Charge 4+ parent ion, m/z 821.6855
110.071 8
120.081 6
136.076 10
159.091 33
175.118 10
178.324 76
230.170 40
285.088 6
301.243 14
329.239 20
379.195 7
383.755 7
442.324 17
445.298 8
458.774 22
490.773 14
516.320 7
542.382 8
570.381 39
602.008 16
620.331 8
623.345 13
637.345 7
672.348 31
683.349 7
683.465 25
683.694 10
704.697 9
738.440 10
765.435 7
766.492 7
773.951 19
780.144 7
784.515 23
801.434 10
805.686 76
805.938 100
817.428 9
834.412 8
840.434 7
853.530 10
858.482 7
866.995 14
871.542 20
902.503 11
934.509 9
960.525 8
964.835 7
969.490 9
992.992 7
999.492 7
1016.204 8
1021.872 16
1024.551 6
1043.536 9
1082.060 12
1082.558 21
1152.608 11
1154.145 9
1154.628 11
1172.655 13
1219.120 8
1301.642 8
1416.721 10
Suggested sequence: [+229.1629]-VLQLTSWDEDAWASK[+229.1629]DTEAM[+15.9949]K[+229.1629]R
ID confidence: 0.99
Lower-ranked matches: nothing close
PTMs: a TMT 6/10/11-plex tag on the N-terminus, a TMT 6/10/11-plex tag on K15, oxidation on M20 and a TMT 6/10/11-plex tag on K21
Chemical formula: C136[13C]12H234N33[15N]3O45S
Precursor error: -1.0 ppm
Matched intensity: 58%
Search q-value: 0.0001
Organism: Homo sapiens
Precursor neutral mass: 3282.713 Da
Order taken from the database: W7-D8, E9-D10, A11-W12, A13-D16, T17-K21
Explained peaks:
175.118,y1+
490.773,y6++
805.938,y10++
934.509,y12++
623.345,y12+++
704.697,y14+++
329.239,b1+
442.324,b2+
570.381,b3+
683.465,b4+
784.515,b5+
871.542,b6+
1172.655,b8+
1416.721,b10+
1152.608,b16++
458.774,y6-CH4SO++
773.951,y10-CH4SO++
766.492,b5-H2O+
853.530,b6-H2O+
1154.628,b8-H2O+
301.243,a1+
542.382,a3+
805.686,p-CH4SO++++
817.428,p-NH3++++
445.298,SK[+229.1629] internal
159.091,W immonium
230.170,tag ion

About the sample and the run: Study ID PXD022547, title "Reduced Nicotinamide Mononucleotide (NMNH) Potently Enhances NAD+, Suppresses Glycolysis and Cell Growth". The sample was obtained from Homo sapiens. The sample: material: cultured cells. Cleaved with trypsin. The peptide ions were fragmented by HCD; the mass spectrometer was Orbitrap Fusion Lumos.